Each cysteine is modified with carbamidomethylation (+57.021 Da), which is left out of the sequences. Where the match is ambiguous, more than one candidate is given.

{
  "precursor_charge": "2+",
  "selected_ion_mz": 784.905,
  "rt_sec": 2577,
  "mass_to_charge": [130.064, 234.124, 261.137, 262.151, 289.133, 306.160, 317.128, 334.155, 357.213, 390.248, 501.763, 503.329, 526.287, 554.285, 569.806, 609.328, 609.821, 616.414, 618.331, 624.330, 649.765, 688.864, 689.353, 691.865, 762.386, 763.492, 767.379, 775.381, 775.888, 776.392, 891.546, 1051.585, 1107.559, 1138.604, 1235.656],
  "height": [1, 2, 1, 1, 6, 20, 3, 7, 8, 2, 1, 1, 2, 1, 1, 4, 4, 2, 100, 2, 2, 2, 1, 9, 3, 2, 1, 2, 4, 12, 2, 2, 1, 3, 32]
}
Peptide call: WFPSCQFLLRSK
Confidence in the match: 0.99
Formula: C74H109N19O17S
Backbone bonds with an ion: 8 of 11
Observed mass: 1567.795 Da
Residues the ladder does not order: Q6-F7, R10-K12
Labelled peaks:
y10^2	618.33
y10	1235.66
a2	306.16
precursor-NH3^2	776.39
y11^2	691.87
b2	334.16
y10-H2O^2	609.33
y10-NH3^2	609.82
y9	1138.60
y3	390.25
y7	891.55
y5	616.41
y8^2	526.29
y9^2	569.81
y4	503.33

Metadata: Experimental condition: run type: standard. Tandem mass spectra were obtained by HCD. No biological sample was used; the peptides were synthesised.